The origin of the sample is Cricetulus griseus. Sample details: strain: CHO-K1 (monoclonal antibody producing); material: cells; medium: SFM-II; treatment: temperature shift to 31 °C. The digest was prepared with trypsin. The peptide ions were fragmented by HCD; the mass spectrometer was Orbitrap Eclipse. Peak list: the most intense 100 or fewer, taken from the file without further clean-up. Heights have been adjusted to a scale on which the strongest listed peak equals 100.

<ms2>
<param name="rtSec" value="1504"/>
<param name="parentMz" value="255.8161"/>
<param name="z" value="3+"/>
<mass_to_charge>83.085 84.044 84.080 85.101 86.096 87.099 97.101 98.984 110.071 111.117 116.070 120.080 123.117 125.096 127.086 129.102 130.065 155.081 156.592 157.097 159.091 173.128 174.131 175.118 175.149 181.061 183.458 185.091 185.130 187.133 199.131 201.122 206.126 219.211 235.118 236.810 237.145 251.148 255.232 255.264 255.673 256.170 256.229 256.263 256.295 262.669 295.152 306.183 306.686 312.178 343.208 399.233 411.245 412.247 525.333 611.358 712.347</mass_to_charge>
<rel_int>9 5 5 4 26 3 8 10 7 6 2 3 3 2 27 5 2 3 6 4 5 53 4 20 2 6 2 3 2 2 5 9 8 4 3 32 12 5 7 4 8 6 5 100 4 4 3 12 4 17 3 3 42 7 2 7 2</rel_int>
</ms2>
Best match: GPSIVHR
Certainty: firm, 98%
Elemental formula: C33H56N12O9
Explained intensity: 56%
Bond coverage: 6 of 6
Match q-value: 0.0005
Measured neutral mass: 764.426 Da
Order not fixed by the main ion series: none
Ions assigned: 86.10 is immonium L/I; 87.10 is immonium L/I M+1; 110.07 is immonium H; 127.09 is a2; 155.08 is b2; 156.59 is y2^2; 157.10 is internal PS-CO; 173.13 is internal SI-CO; 174.13 is internal SI-CO M+1; 175.12 is y1; 185.09 is internal PS; 201.12 is internal SI; 206.13 is y3^2; 236.81 is y6^3; 237.15 is y6^3 M+1; 262.67 is y4^2; 295.15 is y2-NH3; 306.18 is y5^2; 306.69 is y5^2 M+1; 312.18 is y2; 411.25 is y3; 412.25 is y3 M+1; 611.36 is y5